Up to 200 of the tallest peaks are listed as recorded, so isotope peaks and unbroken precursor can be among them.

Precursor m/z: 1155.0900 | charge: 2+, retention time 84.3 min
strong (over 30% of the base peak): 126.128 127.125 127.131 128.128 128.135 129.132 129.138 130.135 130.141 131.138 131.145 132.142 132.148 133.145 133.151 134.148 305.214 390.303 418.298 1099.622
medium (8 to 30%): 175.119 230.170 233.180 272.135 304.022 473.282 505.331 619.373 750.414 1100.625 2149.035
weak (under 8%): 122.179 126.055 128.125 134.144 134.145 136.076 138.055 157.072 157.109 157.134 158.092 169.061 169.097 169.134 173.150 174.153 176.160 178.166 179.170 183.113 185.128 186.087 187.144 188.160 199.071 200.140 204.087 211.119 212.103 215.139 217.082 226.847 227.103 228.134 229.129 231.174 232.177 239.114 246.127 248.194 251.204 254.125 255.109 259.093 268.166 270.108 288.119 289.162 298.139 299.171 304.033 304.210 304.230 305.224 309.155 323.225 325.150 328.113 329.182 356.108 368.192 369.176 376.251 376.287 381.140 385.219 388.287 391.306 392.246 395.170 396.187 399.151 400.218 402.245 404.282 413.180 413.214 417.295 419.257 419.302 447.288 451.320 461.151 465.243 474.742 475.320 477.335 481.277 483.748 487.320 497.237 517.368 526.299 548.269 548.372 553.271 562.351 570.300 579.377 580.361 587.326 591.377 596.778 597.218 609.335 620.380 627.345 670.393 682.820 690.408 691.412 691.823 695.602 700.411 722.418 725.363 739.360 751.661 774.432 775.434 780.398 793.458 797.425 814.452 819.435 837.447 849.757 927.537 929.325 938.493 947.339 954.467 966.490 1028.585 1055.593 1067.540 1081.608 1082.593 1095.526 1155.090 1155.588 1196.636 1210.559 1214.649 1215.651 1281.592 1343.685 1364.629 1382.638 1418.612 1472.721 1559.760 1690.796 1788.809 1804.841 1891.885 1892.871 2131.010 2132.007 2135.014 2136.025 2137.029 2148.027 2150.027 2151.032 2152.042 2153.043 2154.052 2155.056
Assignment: [+304.2071]-LSGGMSEEDATLNLNAINR (prob. 0.99)
Modifications: a TMTpro tag on the N-terminus
Formula: C89[13C]7H162N26[15N]2O35S
Calculated monoisotopic mass: 2308.1654 Da
Bond coverage: 18 of 18
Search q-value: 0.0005
Organism: Rattus norvegicus
Measured neutral mass: 2308.165 Da
Residues the ladder does not order: none
Fragment assignments: [(175.119, "y1 +R"), (289.162, "y2 +N"), (402.245, "y3 +I"), (473.282, "y4 +A"), (587.326, "y5 +N"), (700.411, "y6 +L"), (814.452, "y7 +N"), (927.537, "y8 +L"), (1028.585, "y9 +T"), (1099.622, "y10 +A"), (1214.649, "y11 +D"), (1343.685, "y12 +E"), (1472.721, "y13 +E"), (1559.760, "y14 +S"), (1690.796, "y15 +M"), (1804.841, "y17 +GG"), (1891.885, "y18 +S"), (418.298, "b1 +[+304.2071]-L"), (505.331, "b2 +S"), (562.351, "b3 +G"), (619.373, "b4 +G"), (750.414, "b5 +M"), (837.447, "b6 +S"), (966.490, "b7 +E"), (1095.526, "b8 +E"), (1210.559, "b9 +D"), (1281.592, "b10 +A"), (1382.638, "b11 +T"), (157.109, "y1-H2O"), (158.092, "y1-NH3"), (272.135, "y2-NH3"), (385.219, "y3-NH3"), (570.300, "y5-NH3"), (797.425, "y7-NH3"), (1081.608, "y10-H2O"), (1082.593, "y10-NH3"), (1196.636, "y11-H2O"), (487.320, "b2-H2O"), (819.435, "b6-H2O"), (1364.629, "b11-H2O"), (390.303, "a1"), (477.335, "a2"), (591.377, "a4"), (722.418, "a5"), (938.493, "a7"), (1067.540, "a8"), (1155.090, "p^2"), (157.134, "int AI-CO"), (185.128, "int AI"), (186.087, "int NA"), (187.144, "int TL-CO"), (199.071, "int SE-H2O"), (200.140, "int LN-CO"), (215.139, "int TL"), (217.082, "int SE"), (228.134, "int LN"), (259.093, "int EE"), (270.108, "int DAT-H2O"), (288.119, "int DAT"), (299.171, "int LNA"), (329.182, "int TLN"), (400.218, "int ATLN"), (413.214, "int NLNA"), (461.151, "int SEED"), (305.214, "whole tag"), (126.128, "tag reporter"), (127.125, "tag reporter"), (127.131, "tag reporter"), (128.125, "tag reporter"), (128.128, "tag reporter"), (128.135, "tag reporter"), (129.132, "tag reporter"), (129.138, "tag reporter"), (130.135, "tag reporter"), (130.141, "tag reporter"), (131.138, "tag reporter"), (131.145, "tag reporter"), (132.142, "tag reporter"), (132.148, "tag reporter"), (133.145, "tag reporter"), (133.151, "tag reporter"), (134.144, "tag reporter"), (134.145, "tag reporter"), (134.148, "tag reporter"), (391.306, "a1 isotope"), (419.302, "b1 isotope"), (620.380, "b4 isotope"), (1100.625, "y10 isotope"), (1155.588, "p^2 isotope"), (1215.651, "y11 isotope")]

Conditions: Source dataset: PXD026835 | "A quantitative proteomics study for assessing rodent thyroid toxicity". Sample species: Rattus norvegicus. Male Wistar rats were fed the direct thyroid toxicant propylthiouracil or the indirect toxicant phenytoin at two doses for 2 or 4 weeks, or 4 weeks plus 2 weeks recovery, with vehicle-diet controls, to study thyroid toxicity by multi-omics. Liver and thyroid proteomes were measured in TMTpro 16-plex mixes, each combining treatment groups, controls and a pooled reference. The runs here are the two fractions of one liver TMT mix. Recorded for this sample: strain: Wistar (RjHan:WI), male; material: liver; fraction: 2. Digestion protease: trypsin. Acquired on Q Exactive HF with HCD.